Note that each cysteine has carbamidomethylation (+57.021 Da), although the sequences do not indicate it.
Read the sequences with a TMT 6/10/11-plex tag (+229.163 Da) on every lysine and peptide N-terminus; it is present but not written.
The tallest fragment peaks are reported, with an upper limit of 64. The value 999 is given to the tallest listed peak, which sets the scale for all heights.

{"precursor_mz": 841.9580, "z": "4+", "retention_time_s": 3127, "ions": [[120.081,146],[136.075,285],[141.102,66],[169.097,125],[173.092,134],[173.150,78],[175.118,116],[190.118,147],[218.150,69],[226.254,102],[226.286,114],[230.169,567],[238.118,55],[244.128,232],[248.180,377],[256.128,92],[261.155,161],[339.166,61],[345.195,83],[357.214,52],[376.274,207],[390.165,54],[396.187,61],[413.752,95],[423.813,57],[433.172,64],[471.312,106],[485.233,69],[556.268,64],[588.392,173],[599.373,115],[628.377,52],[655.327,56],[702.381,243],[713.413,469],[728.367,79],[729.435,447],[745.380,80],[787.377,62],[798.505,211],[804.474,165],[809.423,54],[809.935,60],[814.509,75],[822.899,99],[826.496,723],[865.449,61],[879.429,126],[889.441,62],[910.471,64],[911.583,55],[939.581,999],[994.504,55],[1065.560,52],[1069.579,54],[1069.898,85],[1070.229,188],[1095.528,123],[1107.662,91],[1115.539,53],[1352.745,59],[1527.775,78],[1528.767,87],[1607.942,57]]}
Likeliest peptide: DYFYASRPESQALPYGDISELKK
Probability: 90%
Could also be: none
Mods: only the fixed ones; Theoretical neutral mass: 3363.7959 Da; Matched intensity: 25%; Bond coverage: 9 of 22; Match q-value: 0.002; From protein: N-acetylgalactosaminyltransferase 7 (GALNT7, Q86SF2); Taxon: Homo sapiens; Neutral mass: 3363.803 Da
Assignments: 120.081 imm(F); 136.075 imm(Y); 230.169 intact tag; 345.195 b1+; 376.274 y1+; 423.813 y3++; 588.392 y6++; 655.327 b3+; 787.377 b11++; 804.474 y10++; 822.899 b12++; 879.429 b13++; 889.441 b5+; 1095.528 b17++; 1115.539 b7-NH3+; 1607.942 y10+

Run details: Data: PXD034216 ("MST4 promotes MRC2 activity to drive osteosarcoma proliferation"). The sample material stems from Homo sapiens. Conditions of this sample: strain: SaOS-2; material: osteosarcoma cells; tmt mix: MST4 overexpression and empty vector control, three replicates each. Protease used: trypsin. The measurements used Orbitrap Fusion as the mass spectrometer and HCD for fragmentation.